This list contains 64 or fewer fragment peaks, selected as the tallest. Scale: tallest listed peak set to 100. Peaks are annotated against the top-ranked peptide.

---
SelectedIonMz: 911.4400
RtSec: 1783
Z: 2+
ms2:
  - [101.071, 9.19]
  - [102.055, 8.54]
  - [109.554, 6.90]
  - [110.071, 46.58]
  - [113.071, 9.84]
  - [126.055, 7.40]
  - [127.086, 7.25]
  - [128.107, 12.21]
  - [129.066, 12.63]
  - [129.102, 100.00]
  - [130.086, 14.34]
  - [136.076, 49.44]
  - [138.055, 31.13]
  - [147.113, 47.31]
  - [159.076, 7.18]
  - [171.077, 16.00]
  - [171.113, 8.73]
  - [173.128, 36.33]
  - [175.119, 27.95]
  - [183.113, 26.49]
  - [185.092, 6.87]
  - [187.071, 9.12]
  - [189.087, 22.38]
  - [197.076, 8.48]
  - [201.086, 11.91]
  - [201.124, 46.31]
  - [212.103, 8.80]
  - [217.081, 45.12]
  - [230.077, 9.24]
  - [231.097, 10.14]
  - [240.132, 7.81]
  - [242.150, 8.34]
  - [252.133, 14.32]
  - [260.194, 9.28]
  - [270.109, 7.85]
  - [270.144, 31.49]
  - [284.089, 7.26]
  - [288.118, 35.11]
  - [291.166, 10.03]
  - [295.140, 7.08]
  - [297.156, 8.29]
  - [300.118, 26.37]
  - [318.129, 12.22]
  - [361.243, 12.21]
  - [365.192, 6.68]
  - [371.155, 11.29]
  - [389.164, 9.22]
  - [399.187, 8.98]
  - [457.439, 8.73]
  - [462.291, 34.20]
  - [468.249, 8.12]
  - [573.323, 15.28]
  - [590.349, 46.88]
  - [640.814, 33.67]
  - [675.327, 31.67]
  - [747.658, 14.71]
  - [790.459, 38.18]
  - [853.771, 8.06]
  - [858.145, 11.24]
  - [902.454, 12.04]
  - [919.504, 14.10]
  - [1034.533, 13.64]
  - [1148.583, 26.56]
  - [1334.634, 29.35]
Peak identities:
* 147.113 = y1 +K
* 260.194 = y2 +L
* 361.243 = y3 +T
* 462.291 = y4 +T
* 590.349 = y5 +Q
* 790.459 = y7 +TV
* 919.504 = y8 +E
* 1034.533 = y9 +D
* 1148.583 = y10 +N
* 1334.634 = y12 +GE
* 201.124 = b2 +VT
* 129.102 = y1-H2O
* 130.086 = y1-NH3
* 573.323 = y5-NH3
* 183.113 = b2-H2O
* 270.144 = b3-H2O
* 399.187 = b4-H2O
* 173.128 = a2
* 270.109 = int(SEA-H2O)
* 288.118 = int(SEA)
* 300.118 = int(TSE-H2O)
* 318.129 = int(TSE)
* 389.164 = int(TSEA)
* 101.071 = Imm-Q
* 102.055 = Imm-E
Putative IDs:
#1 VTSEAGENDETVQTTLK, near certain
Calculated monoisotopic mass: 1820.8640 Da; Error: +0.8 ppm; Cleavages seen: 11 of 16; Observed mass: 1820.865 Da

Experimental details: Taxon: Homo sapiens. Recorded for this sample: material: primary fibroblasts; treatment: interleukin 1-beta; extract: cytoplasmic fraction; method: Q Exactive, data-dependent, label-free. Precursors were fragmented using HCD.